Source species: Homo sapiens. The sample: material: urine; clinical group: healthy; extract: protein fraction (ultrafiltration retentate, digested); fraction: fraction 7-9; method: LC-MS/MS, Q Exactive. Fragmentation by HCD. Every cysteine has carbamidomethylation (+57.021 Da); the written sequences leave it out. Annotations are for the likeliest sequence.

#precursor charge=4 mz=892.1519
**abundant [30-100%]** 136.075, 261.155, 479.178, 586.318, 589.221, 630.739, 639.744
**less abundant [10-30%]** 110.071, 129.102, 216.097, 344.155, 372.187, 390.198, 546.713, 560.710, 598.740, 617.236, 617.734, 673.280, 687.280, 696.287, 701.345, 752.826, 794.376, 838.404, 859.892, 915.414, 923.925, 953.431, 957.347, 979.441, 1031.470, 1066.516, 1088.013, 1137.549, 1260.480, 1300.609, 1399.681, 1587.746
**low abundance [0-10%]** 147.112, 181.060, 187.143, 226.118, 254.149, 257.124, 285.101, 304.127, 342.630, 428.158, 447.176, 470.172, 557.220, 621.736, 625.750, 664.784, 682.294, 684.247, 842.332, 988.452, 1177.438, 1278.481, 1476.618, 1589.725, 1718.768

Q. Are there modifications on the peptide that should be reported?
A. Yes, namely oxidation on M2.

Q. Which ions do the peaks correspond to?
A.
147.112,y1
261.155,y2
390.198,y3
586.318,y5
701.345,y6
838.404,y7
953.431,y8
1066.516,y9
1137.549,y10
1300.609,y11
1399.681,y12
1587.746,y14
794.376,y14^2
1718.768,y15
859.892,y15^2
923.925,y16^2
1031.470,y18^2
1088.013,y19^2
285.101,b2
684.247,b5
342.630,b5^2
957.347,b8
479.178,b8^2
560.710,b9^2
1177.438,b10
589.221,b10^2
1278.481,b11
639.744,b11^2
696.287,b12^2
752.826,b13^2
129.102,y1-H2O
372.187,y3-H2O
979.441,y17-NH3^2
470.172,b8-H2O^2
1260.480,b11-H2O
630.739,b11-H2O^2
687.280,b12-H2O^2
216.097,int. SQ
257.124,int. QQ
344.155,int. SQQ
110.071,Imm-H
136.075,Imm-Y

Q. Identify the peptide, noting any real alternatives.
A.
- HM(+15.99)HFDGTDYGTLLSQQMGMVYALDHDPVENK (prob. 99%)

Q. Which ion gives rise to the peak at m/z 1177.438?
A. m/z 1177.438 is assigned as b10, that is, the first 10 residues (HMHFDGTDYG), charge 1+.